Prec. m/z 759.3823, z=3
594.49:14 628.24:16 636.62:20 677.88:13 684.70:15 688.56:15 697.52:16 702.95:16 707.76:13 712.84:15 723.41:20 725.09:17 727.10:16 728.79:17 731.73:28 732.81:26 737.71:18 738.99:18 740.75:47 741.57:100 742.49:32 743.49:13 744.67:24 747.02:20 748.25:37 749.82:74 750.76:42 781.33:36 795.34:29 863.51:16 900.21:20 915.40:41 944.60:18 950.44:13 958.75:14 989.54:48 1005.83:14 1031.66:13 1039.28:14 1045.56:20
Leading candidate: AQSTHPPYLEMIM[Oxidation]EAISTLK
Chance of being right: 0.75
Lower-ranked matches: AQSTHPPYLEM[Oxidation]IMEAISTLK (prob. 0.15)
Precursor neutral mass: 2275.125 Da
Labelled peaks, assuming the first: {"915.40": "b16²⁺", "628.24": "b11²⁺", "958.75": "b17²⁺", "1039.28": "y18²⁺"}

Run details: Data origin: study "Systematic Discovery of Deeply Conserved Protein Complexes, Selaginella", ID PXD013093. Sample source (organism): Selaginella moellendorffii. Native extract in Tris/NaCl/NP40 buffer; SEC or triple-column ion exchange (PolyWax, PolyWax, PolyCAT) HPLC fractionation; SP3 or ultrafiltration buffer exchange, reduction/alkylation, trypsin digest, C18 desalting; 75 min data-dependent LC-MS/MS on Orbitrap Fusion/Lumos. Conditions of this sample: run type: fraction series; material: green tissue; extract: native protein extract, size exclusion chromatography; fraction: SEC fraction 12. Protease used: trypsin. The mass spectrometer was Orbitrap Fusion Lumos. The fragment scans are low resolution (about ±0.5 m/z).